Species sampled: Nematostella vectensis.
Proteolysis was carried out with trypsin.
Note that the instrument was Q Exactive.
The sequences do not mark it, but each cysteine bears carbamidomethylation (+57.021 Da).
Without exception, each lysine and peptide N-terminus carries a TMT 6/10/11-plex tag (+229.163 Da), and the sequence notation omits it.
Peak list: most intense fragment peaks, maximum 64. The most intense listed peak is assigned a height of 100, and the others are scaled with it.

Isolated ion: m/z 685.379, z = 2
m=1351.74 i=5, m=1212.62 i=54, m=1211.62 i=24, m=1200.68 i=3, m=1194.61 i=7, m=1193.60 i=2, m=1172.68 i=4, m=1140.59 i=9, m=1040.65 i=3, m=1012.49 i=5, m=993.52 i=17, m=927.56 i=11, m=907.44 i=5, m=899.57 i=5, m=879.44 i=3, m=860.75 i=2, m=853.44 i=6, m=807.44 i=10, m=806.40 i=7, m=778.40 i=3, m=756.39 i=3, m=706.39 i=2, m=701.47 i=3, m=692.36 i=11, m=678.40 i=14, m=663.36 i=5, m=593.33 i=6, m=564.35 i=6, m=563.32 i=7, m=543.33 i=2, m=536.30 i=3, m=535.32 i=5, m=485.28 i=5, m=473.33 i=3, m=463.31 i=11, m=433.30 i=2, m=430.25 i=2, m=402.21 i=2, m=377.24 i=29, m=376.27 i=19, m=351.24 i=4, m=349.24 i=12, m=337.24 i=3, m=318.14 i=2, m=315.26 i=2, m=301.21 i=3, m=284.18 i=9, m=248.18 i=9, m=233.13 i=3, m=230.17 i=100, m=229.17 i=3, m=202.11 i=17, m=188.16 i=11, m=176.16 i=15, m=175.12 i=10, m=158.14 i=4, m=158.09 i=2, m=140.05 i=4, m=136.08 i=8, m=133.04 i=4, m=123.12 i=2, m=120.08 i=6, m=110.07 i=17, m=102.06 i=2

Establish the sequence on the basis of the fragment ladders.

For the precursor at m/z 685.379 in charge state 2+, the neutral mass is 1368.743 Da.

y series | from C-terminus | start H2O + H+ (19.018):
y1 376.27: +357.25 = K(+229.16)
y2 463.31: +87.04 = S
y3 564.35: +101.04 = T
y4 678.40: +114.05 = N
y5 807.44: +129.04 = E
y6 993.52: +186.08 = W
Spacing between the final y ion and MH+: 376.23 = F with the terminal +229.16

In the b series, reading runs from the N-terminus and begins at a proton (1.007):
b1 377.24: +376.23 = F with the terminal +229.16
b2 563.32: +186.08 = W
b3 692.36: +129.04 = E
b4 806.40: +114.04 = N
b5 907.44: +101.04 = T
Remaining mass between the last b ion and MH+ - H2O: 444.30 = a mass that would fit K(+229.16) + S

The sequence assigned to this spectrum is FWENTSK, and its computed mass is 1368.744 Da.

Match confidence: almost certain, 99%
Interpreted peaks: 102.06 (E immonium); 120.08 (F immonium); 230.17 (intact tag); 349.24 (a1); 376.27 (y1); 377.24 (b1); 463.31 (y2); 535.32 (a2); 563.32 (b2); 564.35 (y3); 678.40 (y4); 692.36 (b3); 778.40 (a4); 806.40 (b4); 807.44 (y5); 907.44 (b5); 993.52 (y6)